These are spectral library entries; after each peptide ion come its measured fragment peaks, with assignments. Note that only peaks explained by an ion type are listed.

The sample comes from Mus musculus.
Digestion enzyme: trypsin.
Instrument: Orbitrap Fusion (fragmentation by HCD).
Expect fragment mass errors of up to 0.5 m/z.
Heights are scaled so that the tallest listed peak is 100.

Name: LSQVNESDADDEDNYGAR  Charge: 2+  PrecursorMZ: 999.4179
303.21; 41 = y3
311.17; 73 = b3-H2O
329.16; 60 = b3
400.23; 28 = a4
580.28; 32 = y5
777.07; 29 = y14-H2O^2
873.37; 25 = b8
1054.30; 81 = y9
1240.55; 51 = y11
1327.55; 100 = y12
1328.64; 50 = y12 iso1
1456.61; 42 = y13
1570.66; 57 = y14
How sure: 0.99

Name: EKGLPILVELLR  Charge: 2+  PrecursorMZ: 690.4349
240.09; 25 = b2-H2O
258.23; 17 = b2
315.18; 8 = b3
400.28; 13 = a4
410.26; 19 = b4-H2O
428.21; 21 = b4
530.37; 6 = y4
681.59; 29 = precursor-H2O^2
742.50; 10 = y6
855.53; 5 = y7
952.60; 100 = y8
953.59; 59 = y8 iso1
1065.67; 4 = y9
1122.71; 24 = y10
1123.73; 18 = y10 iso1
How sure: 0.99